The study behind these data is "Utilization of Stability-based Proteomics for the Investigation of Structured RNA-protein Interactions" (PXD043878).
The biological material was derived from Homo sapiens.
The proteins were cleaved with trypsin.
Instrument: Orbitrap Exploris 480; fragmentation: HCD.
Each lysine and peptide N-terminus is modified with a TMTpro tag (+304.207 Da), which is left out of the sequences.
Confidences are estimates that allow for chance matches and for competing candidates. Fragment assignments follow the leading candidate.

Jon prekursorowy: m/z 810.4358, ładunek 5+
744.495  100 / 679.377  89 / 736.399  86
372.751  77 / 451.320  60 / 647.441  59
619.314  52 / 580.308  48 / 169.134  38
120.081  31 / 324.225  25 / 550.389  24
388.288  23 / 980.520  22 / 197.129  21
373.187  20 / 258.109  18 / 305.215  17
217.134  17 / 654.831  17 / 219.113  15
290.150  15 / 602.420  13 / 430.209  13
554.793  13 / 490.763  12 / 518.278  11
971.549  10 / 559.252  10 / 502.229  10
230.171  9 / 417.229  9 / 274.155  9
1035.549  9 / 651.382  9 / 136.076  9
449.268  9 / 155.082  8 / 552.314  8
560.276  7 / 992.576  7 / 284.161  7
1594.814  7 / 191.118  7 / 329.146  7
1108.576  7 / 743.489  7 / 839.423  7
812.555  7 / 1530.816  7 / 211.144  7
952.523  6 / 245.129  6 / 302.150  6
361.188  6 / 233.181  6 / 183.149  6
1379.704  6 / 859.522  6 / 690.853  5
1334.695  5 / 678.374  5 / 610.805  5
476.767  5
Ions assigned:
| m/z | ion |
|---|---|
| 451.320 | y_1 +K |
| 550.389 | y_2 +V |
| 647.441 | y_3 +P |
| 324.225 | y_3++ |
| 744.495 | y_4 +P |
| 372.751 | y_4++ |
| 859.522 | y_5 +D |
| 449.268 | b_2 +GS |
| 580.308 | b_3 +M |
| 679.377 | b_4 +V |
| 736.399 | b_5 +G |
| 980.520 | b_7 +PF |
| 1108.576 | b_8 +Q |
| 1379.704 | b_11 +EAA |
| 552.314 | a_3 |
| 651.382 | a_4 |
| 952.523 | a_7 |
| 155.082 | GP internal |
| 169.134 | PV-CO internal |
| 183.149 | LP-CO internal |
| 191.118 | AF-CO internal |
| 197.129 | PV internal |
| 211.144 | LP internal |
| 217.134 | PF-CO internal |
| 219.113 | AF internal |
| 245.129 | PF internal |
| 258.109 | QE internal |
| 284.161 | PVS internal |
| 290.150 | AAF internal |
| 302.150 | GPF internal |
| 329.146 | QEA internal |
| 361.188 | AAFA internal |
| 373.187 | PFQ internal |
| 430.209 | GPFQ internal |
| 502.229 | PFQE internal |
| 560.276 | PVFTD internal |
| 120.081 | immonium F |
| 305.215 | cleaved tag |
Best candidate: GSMVGPFQEAAFALPVSGM[+15.9949]DKPVFTDPPVK
Probability correct: 0.90
Alternatives: none close
Mods: oxidation on M19; Intensity explained: 77%; Bond coverage: 12 of 29; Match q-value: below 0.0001; Species: Homo sapiens; Observed mass: 4047.143 Da; Stretches of unproven order: G1-S2, P6-F7, E9-A11, F12-T25